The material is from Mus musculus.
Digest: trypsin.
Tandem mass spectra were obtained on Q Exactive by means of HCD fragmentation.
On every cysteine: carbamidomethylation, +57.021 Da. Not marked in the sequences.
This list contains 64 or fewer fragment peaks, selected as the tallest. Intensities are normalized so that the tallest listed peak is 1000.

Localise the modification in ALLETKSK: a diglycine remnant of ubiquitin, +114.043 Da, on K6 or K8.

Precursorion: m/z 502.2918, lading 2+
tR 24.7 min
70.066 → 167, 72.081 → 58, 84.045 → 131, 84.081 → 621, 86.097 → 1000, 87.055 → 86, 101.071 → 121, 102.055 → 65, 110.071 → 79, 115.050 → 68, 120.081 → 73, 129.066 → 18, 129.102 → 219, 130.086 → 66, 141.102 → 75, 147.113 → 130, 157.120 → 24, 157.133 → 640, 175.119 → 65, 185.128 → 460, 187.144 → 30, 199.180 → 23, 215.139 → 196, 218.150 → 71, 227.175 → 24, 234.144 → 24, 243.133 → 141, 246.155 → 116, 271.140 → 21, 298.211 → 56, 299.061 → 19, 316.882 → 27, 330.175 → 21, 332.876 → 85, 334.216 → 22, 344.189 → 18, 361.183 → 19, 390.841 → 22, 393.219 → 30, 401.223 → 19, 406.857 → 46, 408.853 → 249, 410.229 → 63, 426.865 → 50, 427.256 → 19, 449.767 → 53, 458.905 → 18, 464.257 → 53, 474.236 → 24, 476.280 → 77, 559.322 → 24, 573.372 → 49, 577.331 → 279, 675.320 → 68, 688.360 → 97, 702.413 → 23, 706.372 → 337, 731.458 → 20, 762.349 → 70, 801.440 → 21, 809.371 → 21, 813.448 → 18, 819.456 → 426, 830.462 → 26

The site is K6, that is, ALLETK[GG]SK. Checked against y1 at 147.113 and y2 at 234.144: K6 fits, no fit for K8.

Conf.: 99%
Labelled peaks: 86.097: imm. L/I; 157.133: a2; 84.081: imm. K-NH3; 185.128: b2; 819.456: y6; 706.372: y5; 577.331: y4; 129.102: y1-H2O; 215.139: internal LE-CO; 243.133: internal LE; 84.045: imm. E-H2O; 147.113: y1; 688.360: y5-H2O; 476.280: y3; 130.086: y1-NH3; 102.055: imm. E; 410.229: y6++; 298.211: b3; 227.175: internal LL; 234.144: y2; 559.322: y4-H2O; 199.180: internal LL-CO; 330.175: internal K[GG]S; 801.440: y6-H2O; 401.223: y6-H2O++; 427.256: b4